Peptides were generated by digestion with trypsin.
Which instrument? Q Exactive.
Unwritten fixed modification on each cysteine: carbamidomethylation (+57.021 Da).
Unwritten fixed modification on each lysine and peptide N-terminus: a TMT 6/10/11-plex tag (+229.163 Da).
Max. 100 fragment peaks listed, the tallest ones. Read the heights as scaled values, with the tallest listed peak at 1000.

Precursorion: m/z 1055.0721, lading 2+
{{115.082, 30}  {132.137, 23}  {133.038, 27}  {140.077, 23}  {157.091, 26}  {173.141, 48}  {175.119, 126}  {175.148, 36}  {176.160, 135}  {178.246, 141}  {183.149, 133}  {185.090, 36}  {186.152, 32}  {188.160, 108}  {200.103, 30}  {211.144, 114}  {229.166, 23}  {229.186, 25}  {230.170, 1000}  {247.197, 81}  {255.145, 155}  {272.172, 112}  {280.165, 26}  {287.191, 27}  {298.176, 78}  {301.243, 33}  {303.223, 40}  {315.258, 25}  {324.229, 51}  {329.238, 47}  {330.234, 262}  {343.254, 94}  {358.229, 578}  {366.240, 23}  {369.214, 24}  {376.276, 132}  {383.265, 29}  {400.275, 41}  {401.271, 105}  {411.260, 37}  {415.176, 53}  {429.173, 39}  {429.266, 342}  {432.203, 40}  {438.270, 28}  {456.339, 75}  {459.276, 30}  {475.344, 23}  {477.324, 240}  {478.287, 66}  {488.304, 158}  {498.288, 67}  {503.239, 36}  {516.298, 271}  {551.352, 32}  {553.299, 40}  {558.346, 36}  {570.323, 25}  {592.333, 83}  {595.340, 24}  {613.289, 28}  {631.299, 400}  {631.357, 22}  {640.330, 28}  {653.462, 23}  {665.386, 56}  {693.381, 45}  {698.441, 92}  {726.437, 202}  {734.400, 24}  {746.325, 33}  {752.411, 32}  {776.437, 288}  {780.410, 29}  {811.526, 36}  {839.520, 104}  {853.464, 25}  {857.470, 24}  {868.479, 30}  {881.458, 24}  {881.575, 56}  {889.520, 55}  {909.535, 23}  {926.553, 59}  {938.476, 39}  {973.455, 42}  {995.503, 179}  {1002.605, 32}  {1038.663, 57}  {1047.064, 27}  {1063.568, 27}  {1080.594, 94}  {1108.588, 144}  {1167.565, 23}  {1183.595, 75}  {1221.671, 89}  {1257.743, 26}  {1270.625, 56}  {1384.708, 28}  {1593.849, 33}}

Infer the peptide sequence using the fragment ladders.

The uncharged mass of the precursor at m/z 1055.0721 (2+) is 2108.130 Da.

y series, read from the C-terminus, beginning at water plus a proton (19.018):
y1 175.119: +156.101 = R
y2 272.172: +97.053 = P
y3 432.203: +160.031 = C(+57.02)
y4 503.239: +71.036 = A
y5 631.299: +128.060 = Q
y6 746.325: +115.026 = D
y8 973.455: +227.130 = possibly A + R, or L/I + N, or Q + V (order not shown)
y10 1183.595: +210.140 = possibly L/I + P (order not shown)
y11 1270.625: +87.030 = S
y? 1593.849: +323.224 = residues not identified by this step
From: last y ion; to: whole peptide (MH+); difference: 515.29 = residues not identified by this step

Here is the b series, read from the N-terminus and starting from a proton (1.007):
b1 358.229: +357.222 = Q with the terminal +229.16
b2 429.266: +71.037 = A
b3 516.298: +87.032 = S
b5 726.437: +210.139 = possibly L/I + P (order not shown)
b6 839.520: +113.083 = L/I
b7 926.553: +87.033 = S

These singly charged ions give only part of the sequence: QAS{210.139}LS{210.140}{227.130}DQACPR. Leu and Ile weigh the same, so both are written L.

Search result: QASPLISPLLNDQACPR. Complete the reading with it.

Gap 210.139 -> PL (210.137)
Gap 210.140 -> PL (210.137)
Gap 227.130 -> LN (227.127)
Whole peptide: calculated 2108.125 Da, measured 2108.130.

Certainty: 0.99
Labelled peaks: 175.119 is y1 | 230.170 is whole tag | 255.145 is y2-NH3 | 272.172 is y2 | 280.165 is internal-SPL-H2O | 298.176 is internal-SPL | 324.229 is internal-PLI | 330.234 is a1 | 358.229 is b1 | 369.214 is internal-ASPL | 401.271 is a2 | 411.260 is b2-H2O | 415.176 is y3-NH3 | 429.173 is internal-NDQA | 429.266 is b2 | 432.203 is y3 | 438.270 is internal-PLLN | 488.304 is a3 | 498.288 is b3-H2O | 503.239 is y4 | 516.298 is b3 | 553.299 is internal-PLLND | 595.340 is b4-H2O | 631.299 is y5 | 698.441 is a5 | 726.437 is b5 | 746.325 is y6 | 811.526 is a6 | 839.520 is b6 | 926.553 is b7 | 973.455 is y8 | 1183.595 is y10 | 1270.625 is y11 | 1593.849 is y14